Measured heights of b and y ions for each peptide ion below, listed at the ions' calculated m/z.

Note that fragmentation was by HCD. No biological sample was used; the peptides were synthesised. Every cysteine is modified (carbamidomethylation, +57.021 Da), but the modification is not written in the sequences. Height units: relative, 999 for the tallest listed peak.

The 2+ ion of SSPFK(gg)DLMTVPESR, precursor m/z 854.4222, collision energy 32
mz[175.1190] = 80 = y1+
mz[262.1510] = 260 = y2+
mz[391.1936] = 50 = y3+
mz[488.2463] = 999 = y4+
mz[587.3148] = 190 = y5+
mz[645.3295] = 50 = y10++
mz[688.3624] = 390 = y6+
mz[718.8638] = 70 = y11++
mz[767.3901] = 490 = y12++
mz[819.4029] = 420 = y7+
mz[932.4870] = 380 = y8+
mz[1047.5139] = 729 = y9+
mz[1289.6519] = 250 = y10+
mz[1436.7202] = 110 = y11+

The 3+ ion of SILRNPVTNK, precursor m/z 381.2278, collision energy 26
mz[147.1128] = 80 = y1+
mz[201.1234] = 90 = b2+
mz[261.1557] = 60 = y2+
mz[279.6659] = 80 = y5++
mz[292.6794] = 10 = b5++
mz[341.2057] = 20 = b6++
mz[362.2034] = 210 = y3+
mz[414.7379] = 70 = y7++
mz[461.2718] = 50 = y4+
mz[470.3085] = 20 = b4+
mz[471.2800] = 999 = y8++
mz[527.8220] = 50 = y9++
mz[558.3246] = 50 = y5+
mz[584.3515] = 230 = b5+
mz[672.3675] = 10 = y6+
mz[681.4042] = 60 = b6+

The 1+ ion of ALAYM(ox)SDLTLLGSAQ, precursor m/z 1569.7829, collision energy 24
mz[475.2511] = 30 = y5+
mz[566.2643] = 30 = b5+
mz[588.3351] = 70 = y6+
mz[653.2963] = 20 = b6+
mz[689.3828] = 100 = y7+
mz[768.3232] = 90 = b7+
mz[802.4669] = 60 = y8+
mz[881.4073] = 240 = b8+
mz[917.4938] = 20 = y9+
mz[982.4550] = 370 = b9+
mz[1004.5259] = 60 = y10+
mz[1095.5391] = 689 = b10+
mz[1151.5613] = 50 = y11+
mz[1208.6232] = 999 = b11+
mz[1265.6447] = 310 = b12+
mz[1314.6246] = 70 = y12+
mz[1352.6766] = 270 = b13+
mz[1385.6617] = 40 = y13+
mz[1423.7137] = 210 = b14+

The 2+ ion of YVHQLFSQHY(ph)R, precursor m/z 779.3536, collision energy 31
mz[175.1190] = 170 = y1+
mz[400.1979] = 480 = b3+
mz[418.1486] = 110 = y2+
mz[528.2565] = 230 = b4+
mz[555.2075] = 110 = y3+
mz[641.3406] = 150 = b5+
mz[648.2877] = 999 = y9++
mz[697.8219] = 110 = y10++
mz[770.2982] = 300 = y5+
mz[788.4090] = 50 = b6+
mz[917.3665] = 519 = y6+
mz[1030.4506] = 569 = y7+
mz[1158.5092] = 50 = y8+

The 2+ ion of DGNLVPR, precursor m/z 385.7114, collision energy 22
mz[173.0557] = 130 = b2+
mz[175.1190] = 60 = y1+
mz[242.6657] = 10 = y4++
mz[272.1717] = 999 = y2+
mz[287.0986] = 360 = b3+
mz[299.6872] = 40 = y5++
mz[371.2401] = 649 = y3+
mz[400.1827] = 130 = b4+
mz[484.3242] = 460 = y4+
mz[499.2511] = 20 = b5+
mz[598.3671] = 140 = y5+